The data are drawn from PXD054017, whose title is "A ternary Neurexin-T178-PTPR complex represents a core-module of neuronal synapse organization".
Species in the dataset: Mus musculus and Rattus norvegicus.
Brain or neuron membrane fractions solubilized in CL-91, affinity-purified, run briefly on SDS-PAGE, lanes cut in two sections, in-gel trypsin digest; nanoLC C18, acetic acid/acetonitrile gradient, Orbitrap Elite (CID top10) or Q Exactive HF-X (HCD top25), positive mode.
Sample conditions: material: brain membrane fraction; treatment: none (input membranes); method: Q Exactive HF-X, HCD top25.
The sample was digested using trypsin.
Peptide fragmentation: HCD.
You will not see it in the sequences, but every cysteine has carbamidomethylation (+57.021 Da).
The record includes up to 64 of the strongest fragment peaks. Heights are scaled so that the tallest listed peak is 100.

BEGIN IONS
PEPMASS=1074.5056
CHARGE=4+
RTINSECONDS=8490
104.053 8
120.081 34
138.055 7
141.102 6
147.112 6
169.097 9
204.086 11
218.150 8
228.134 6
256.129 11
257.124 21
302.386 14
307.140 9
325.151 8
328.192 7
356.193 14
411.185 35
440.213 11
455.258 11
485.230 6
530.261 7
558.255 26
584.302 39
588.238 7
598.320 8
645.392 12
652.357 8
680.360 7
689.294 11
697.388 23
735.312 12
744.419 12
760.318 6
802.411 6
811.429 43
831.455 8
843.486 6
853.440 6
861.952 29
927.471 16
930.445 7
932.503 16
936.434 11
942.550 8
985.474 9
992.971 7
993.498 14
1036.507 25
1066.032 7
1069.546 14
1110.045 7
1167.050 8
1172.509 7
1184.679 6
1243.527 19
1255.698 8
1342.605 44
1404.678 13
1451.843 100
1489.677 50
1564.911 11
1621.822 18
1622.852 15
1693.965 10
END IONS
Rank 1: (pyro)-QIADFMASTSHAVFPASSMNFSMMTPINDLHTADSLNLAK
Certainty: very high
Error: +2.1 ppm
Bonds covered: 18 of 39
Observed mass: 4293.993 Da
Fragment annotation:
ion	m/z
immonium M	104.053
immonium F	120.081
internal PA-CO	141.102
y1+	147.112
internal PA	169.097
y2+	218.150
internal IN	228.134
internal PAS	256.129
b4+	411.185
internal PIND	440.213
a5+	530.261
b5+	558.255
internal PASSMN	588.238
y6+	645.392
b6+	689.294
y15++	811.429
y8+	831.455
y16-NH3++	853.440
y16++	861.952
y17++	927.471
y9+	932.503
y19++	1036.507
y20++	1110.045
y21++	1167.050
b11+	1172.509
b12+	1243.527
b13+	1342.605
b14+	1489.677